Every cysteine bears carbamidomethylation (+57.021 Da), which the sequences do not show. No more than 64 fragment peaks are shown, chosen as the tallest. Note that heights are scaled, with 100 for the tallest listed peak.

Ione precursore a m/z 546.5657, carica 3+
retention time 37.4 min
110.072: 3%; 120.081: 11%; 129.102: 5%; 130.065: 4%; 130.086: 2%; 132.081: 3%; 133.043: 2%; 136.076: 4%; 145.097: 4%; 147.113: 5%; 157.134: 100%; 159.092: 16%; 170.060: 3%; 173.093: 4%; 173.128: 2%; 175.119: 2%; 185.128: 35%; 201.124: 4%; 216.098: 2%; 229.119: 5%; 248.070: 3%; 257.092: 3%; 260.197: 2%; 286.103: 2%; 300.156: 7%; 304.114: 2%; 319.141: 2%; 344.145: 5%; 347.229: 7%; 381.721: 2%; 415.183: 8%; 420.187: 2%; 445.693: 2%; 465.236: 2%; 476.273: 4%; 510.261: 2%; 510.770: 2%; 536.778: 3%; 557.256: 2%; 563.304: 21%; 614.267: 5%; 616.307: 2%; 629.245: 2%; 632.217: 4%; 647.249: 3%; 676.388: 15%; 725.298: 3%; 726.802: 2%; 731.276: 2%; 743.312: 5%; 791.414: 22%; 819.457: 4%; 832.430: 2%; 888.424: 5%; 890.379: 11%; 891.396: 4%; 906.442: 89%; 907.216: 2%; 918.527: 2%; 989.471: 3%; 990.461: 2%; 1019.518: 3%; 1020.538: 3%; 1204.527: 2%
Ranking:
  WSCSQVFEGHTHY, highly likely, 90%
Share of listed intensity explained: 15%
Backbone bonds with an ion: 6 of 12
Taxon: Mus musculus
Measured neutral mass: 1636.675 Da
Order taken from the database: W1-C3, S4-V6, G9-H10, H12-Y13
Peak identities:
- 159.09: W immonium
- 890.38: y7
- 120.08: F immonium
- 743.31: y6
- 614.27: y5
- 136.08: Y immonium
- 632.22: b5-NH3
- 110.07: H immonium
- 725.30: y6-H2O
- 1204.53: y10
- 445.69: y7^2+
- 319.14: y2
- 731.28: b6-NH3
- 133.04: C(cam) immonium
- 420.19: y3

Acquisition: Sample origin: Mus musculus. Cleavage enzyme: trypsin. Fragmentation by HCD; spectra measured on Orbitrap Exploris 480.